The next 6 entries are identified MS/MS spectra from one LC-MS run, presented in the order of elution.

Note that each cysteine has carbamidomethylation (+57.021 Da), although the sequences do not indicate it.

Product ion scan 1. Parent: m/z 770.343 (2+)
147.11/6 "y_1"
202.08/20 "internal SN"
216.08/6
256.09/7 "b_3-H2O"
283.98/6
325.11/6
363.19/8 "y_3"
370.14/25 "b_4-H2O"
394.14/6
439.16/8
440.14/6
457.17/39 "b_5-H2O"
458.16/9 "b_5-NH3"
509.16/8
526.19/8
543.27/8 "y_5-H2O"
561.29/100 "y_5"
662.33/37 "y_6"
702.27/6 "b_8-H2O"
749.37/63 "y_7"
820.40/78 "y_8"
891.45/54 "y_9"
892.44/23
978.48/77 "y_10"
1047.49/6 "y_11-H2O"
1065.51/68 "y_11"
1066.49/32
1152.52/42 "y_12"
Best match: EGSNSSSAASTPTSEK
Confidence: firm, 99%

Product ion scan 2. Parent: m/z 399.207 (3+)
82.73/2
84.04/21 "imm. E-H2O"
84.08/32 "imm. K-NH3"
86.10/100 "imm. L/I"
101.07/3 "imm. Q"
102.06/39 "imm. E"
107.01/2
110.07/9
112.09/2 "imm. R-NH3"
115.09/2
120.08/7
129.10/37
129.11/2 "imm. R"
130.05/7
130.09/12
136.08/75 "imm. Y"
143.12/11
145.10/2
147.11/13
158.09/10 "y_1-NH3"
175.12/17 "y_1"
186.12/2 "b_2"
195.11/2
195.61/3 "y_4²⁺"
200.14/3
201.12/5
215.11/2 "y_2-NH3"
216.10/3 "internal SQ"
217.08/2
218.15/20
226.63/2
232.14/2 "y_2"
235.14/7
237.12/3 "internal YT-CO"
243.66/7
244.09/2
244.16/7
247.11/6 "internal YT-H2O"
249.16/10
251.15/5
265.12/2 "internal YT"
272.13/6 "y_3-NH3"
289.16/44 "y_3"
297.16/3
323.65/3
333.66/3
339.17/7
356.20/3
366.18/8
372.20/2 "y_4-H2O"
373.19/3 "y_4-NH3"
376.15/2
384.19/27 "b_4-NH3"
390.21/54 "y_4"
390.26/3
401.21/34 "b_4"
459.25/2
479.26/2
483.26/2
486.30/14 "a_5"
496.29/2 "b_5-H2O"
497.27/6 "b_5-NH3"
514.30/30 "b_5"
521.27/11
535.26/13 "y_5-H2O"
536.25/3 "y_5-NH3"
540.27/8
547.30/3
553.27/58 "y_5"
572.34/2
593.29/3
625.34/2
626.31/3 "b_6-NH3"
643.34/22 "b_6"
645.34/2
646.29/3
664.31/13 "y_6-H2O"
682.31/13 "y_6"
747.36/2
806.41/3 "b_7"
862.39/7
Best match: KGSQIEYTGGR
Confidence: firm, 99%

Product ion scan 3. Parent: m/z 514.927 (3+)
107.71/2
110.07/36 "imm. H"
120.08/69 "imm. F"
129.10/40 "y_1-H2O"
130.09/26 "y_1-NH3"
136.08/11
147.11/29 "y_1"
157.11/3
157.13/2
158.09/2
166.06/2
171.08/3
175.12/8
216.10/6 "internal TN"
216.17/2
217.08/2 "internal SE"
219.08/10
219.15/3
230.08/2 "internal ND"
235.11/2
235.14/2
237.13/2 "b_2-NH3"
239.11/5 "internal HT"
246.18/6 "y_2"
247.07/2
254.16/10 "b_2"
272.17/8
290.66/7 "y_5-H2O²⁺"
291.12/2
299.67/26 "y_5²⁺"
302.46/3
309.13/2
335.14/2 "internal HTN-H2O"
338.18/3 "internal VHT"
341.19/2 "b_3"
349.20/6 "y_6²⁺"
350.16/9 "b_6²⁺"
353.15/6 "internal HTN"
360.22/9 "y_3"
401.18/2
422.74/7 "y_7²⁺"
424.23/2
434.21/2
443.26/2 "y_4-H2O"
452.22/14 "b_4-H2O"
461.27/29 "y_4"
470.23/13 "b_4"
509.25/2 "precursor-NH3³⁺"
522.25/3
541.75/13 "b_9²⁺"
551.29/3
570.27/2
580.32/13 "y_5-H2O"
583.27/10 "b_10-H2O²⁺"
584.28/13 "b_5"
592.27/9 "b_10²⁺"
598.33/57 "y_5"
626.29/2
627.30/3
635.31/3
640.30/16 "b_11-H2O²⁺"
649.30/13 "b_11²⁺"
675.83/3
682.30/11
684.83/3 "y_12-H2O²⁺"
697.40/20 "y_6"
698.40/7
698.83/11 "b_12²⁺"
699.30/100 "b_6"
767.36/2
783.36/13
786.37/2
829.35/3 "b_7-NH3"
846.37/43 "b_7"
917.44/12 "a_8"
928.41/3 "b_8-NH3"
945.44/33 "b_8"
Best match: RPSENDFVHTNVK
Confidence: firm, 99%

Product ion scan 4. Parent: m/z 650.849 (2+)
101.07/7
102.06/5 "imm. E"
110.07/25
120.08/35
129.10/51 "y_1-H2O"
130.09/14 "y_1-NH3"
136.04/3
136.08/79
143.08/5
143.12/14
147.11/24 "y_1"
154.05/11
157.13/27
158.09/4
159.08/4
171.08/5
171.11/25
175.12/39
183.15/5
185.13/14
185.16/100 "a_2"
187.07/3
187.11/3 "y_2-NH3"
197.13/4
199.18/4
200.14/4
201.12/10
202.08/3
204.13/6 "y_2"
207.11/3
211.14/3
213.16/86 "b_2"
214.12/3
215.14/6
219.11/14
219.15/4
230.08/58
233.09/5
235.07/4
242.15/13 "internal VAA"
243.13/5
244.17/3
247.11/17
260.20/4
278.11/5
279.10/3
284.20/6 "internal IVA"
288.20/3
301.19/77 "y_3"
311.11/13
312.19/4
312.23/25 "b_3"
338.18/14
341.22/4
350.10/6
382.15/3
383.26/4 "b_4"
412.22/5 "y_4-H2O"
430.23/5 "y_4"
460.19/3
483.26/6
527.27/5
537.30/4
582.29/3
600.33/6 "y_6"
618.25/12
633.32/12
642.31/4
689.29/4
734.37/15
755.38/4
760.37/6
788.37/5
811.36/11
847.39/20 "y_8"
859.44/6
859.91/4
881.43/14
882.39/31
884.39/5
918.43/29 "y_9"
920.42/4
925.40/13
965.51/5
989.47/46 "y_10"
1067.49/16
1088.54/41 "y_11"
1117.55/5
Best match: VIVAASCGLEPGK
Confidence: firm, 99%

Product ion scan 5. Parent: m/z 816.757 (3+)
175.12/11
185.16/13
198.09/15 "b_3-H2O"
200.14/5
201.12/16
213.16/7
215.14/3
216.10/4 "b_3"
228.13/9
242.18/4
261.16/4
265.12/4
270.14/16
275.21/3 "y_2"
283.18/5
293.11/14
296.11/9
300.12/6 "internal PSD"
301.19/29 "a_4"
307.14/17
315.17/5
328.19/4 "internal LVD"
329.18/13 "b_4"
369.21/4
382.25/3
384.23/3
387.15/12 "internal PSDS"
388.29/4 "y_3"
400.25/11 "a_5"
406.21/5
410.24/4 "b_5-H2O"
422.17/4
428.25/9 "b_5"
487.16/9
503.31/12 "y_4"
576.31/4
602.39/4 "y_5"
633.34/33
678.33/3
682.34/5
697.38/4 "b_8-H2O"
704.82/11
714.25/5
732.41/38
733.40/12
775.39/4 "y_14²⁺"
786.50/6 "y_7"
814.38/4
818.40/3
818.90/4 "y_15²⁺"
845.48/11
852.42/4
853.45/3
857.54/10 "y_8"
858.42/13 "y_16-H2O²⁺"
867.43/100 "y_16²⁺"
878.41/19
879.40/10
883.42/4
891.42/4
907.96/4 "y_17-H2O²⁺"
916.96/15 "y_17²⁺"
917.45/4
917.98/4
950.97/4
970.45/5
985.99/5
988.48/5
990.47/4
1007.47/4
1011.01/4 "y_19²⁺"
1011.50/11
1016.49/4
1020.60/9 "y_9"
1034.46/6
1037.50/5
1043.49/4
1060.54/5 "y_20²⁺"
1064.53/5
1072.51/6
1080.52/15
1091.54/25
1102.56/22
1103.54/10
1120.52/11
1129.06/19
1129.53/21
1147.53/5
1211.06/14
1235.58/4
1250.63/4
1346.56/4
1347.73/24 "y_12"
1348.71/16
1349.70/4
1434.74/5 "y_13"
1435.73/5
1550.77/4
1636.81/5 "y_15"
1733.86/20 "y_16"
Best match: GTGIVTSVPSDSPDDYAALVDLKK
Confidence: firm, 99%

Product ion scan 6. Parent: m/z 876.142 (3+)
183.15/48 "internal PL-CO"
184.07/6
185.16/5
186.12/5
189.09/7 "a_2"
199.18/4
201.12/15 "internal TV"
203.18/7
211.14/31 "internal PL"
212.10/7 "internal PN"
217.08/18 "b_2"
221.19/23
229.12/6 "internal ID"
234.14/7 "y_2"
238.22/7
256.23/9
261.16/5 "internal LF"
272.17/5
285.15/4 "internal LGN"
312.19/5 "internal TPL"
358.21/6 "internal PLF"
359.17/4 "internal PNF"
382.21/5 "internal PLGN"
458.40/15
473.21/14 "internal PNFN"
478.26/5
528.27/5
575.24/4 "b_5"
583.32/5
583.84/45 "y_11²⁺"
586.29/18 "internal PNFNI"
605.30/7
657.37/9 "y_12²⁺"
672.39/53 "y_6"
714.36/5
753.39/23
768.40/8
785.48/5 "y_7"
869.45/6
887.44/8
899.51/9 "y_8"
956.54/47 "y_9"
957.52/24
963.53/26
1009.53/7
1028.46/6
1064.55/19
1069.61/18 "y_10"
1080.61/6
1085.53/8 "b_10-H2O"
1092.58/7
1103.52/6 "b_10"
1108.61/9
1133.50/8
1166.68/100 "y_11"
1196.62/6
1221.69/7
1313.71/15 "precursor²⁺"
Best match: SEPNFNITVTPLFPLGNLPIDLSK
Confidence: good, 90%

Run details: The biological material was derived from Nasonia vitripennis. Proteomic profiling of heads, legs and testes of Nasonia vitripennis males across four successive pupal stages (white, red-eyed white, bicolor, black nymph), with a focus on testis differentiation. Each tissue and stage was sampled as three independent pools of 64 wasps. Cleavage enzyme: trypsin. Measured on Q Exactive HF.